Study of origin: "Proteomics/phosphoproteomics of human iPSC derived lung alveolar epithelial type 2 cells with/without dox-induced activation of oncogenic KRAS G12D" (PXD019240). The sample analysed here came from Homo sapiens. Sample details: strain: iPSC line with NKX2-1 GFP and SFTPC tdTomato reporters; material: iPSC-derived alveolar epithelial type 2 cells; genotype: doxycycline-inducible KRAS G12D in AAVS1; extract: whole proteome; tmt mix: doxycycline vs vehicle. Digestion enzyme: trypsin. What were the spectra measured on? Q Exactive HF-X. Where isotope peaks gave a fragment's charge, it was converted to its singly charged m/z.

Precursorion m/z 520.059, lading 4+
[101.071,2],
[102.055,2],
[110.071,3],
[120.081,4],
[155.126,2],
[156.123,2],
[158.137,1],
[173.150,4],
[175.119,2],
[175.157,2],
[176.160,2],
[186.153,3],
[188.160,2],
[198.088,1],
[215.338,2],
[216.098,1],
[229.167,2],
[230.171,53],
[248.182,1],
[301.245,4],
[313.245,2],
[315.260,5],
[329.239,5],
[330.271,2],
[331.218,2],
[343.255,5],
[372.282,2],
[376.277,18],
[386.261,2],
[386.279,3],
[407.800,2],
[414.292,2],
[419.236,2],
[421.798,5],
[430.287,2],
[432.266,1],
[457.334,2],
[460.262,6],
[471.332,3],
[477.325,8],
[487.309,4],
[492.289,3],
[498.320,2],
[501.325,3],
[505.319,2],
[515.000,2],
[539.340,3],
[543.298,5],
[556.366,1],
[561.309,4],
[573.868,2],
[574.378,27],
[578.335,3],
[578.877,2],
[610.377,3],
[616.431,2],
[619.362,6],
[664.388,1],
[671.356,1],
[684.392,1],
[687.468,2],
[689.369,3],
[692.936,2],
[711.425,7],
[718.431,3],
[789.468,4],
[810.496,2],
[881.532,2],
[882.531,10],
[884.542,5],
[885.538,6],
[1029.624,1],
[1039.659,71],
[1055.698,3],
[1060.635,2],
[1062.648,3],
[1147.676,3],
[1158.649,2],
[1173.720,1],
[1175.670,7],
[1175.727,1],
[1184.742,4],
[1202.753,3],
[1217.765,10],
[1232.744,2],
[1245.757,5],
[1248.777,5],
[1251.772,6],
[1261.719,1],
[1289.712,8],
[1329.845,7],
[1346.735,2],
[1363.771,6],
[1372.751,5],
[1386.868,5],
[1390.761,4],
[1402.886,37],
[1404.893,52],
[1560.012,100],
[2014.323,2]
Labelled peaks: 376.277 y1; 477.325 y2; 574.378 y3; 687.468 y4; 331.218 b1; 460.262 b2; 561.309 b3; 689.369 b4; 1175.670 b6; 1289.712 b7; 1390.761 b8; 556.366 y3-H2O; 884.542 y6-H2O; 543.298 b3-H2O; 671.356 b4-H2O; 1158.649 b6-NH3; 1372.751 b8-H2O; 432.266 a2; 1147.676 a6; 1261.719 a7; 101.071 imm(Q); 102.055 imm(E); 230.171 whole tag
Possible peptides:
#1 [+229.1629]-TETQEK[+229.1629]NTLPTK[+229.1629] | 99%
PTMs: a TMT 6/10/11-plex tag on the N-terminus, a TMT 6/10/11-plex tag on K6 and a TMT 6/10/11-plex tag on K12
Molecular formula: C82[13C]12H160N19[15N]3O29
Matched intensity: 26%
Bond coverage: 10 of 11
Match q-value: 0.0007